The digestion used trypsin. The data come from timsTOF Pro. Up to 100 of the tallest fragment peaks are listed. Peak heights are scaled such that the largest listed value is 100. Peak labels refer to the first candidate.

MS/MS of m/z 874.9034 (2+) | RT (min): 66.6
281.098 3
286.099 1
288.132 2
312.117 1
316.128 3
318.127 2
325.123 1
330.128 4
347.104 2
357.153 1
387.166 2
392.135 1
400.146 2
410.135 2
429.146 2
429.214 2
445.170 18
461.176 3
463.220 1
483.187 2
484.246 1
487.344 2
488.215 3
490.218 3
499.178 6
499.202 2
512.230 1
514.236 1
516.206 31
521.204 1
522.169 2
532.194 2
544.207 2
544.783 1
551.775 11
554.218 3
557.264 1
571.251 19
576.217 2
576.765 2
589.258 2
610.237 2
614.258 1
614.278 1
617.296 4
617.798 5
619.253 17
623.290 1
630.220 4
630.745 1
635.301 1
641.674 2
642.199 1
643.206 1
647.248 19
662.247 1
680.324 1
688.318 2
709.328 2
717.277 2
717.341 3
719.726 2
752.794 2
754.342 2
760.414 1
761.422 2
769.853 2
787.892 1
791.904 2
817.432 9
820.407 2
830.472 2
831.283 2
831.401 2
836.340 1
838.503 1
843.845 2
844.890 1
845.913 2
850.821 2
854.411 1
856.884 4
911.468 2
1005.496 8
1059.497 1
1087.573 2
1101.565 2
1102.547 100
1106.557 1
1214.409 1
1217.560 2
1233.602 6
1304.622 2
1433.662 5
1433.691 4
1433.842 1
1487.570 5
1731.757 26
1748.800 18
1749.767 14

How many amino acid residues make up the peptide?
Residue count: 15.

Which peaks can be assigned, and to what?
* 1102.547 = y10
* 516.206 = b4
* 647.248 = b5
* 445.170 = b3
* 619.253 = a5
* 551.775 = y10^2+
* 817.432 = y7
* 1005.496 = y9
* 617.798 = y11^2+ isotope
* 1433.662 = y13
* 330.128 = internal-EEA
* 617.296 = y11^2+
* 488.215 = a4
* 316.128 = b2
* 717.341 = y13^2+
* 429.214 = y8-NH3^2+
* 1304.622 = y12
* 288.132 = a2
* 760.414 = y6
* 312.117 = internal-EEA-H2O

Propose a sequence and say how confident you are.
WEEAMPMGGNC(+57.02)VLVR
Certainty: near certain
Other possibilities: none close